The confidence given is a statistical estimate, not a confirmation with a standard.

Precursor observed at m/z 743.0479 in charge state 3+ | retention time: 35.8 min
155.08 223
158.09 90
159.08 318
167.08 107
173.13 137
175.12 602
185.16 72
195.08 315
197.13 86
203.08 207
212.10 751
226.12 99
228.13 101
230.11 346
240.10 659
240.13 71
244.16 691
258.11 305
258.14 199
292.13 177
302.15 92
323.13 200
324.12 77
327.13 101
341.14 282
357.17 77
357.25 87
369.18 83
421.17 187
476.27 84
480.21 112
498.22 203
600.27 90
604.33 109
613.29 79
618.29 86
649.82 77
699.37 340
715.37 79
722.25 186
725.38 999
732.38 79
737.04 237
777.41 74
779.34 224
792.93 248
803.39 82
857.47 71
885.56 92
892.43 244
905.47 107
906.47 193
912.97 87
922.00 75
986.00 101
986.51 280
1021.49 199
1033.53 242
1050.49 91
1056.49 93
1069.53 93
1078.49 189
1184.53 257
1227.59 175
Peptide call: [+57.0215]-QAEQEGRPAAVSTLQQSLEK, 0.35
Ion assignments:
155.08 223 unassigned
158.09 90 a1
159.08 318 unassigned
167.08 107 unassigned
173.13 137 unassigned
175.12 602 unassigned
185.16 72 unassigned
195.08 315 unassigned
197.13 86 unassigned
203.08 207 unassigned
212.10 751 unassigned
226.12 99 unassigned
228.13 101 unassigned
230.11 346 unassigned
240.10 659 b2-NH3
240.13 71 unassigned
244.16 691 unassigned
258.11 305 unassigned
258.14 199 y2-H2O
292.13 177 unassigned
302.15 92 unassigned
323.13 200 unassigned
324.12 77 unassigned
327.13 101 unassigned
341.14 282 unassigned
357.17 77 unassigned
357.25 87 unassigned
369.18 83 unassigned
421.17 187 unassigned
476.27 84 y4
480.21 112 unassigned
498.22 203 unassigned
600.27 90 unassigned
604.33 109 y5
613.29 79 unassigned
618.29 86 unassigned
649.82 77 unassigned
699.37 340 unassigned
715.37 79 y6-NH3
722.25 186 unassigned
725.38 999 unassigned
732.38 79 y6
737.04 237 p-H2O+++
777.41 74 unassigned
779.34 224 unassigned
792.93 248 y15++
803.39 82 b15-H2O++
857.47 71 y16++
885.56 92 unassigned
892.43 244 unassigned
905.47 107 unassigned
906.47 193 unassigned
912.97 87 y17-NH3++
922.00 75 unassigned
986.00 101 y18++
986.51 280 unassigned
1021.49 199 unassigned
1033.53 242 y9
1050.49 91 unassigned
1056.49 93 unassigned
1069.53 93 unassigned
1078.49 189 b10-NH3
1184.53 257 unassigned
1227.59 175 unassigned

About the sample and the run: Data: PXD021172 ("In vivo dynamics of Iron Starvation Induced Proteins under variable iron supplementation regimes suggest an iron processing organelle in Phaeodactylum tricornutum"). Sample: Phaeodactylum tricornutum. The sample: material: cells. Protease for the digest: trypsin. Mass spectrometer: Q Exactive Plus.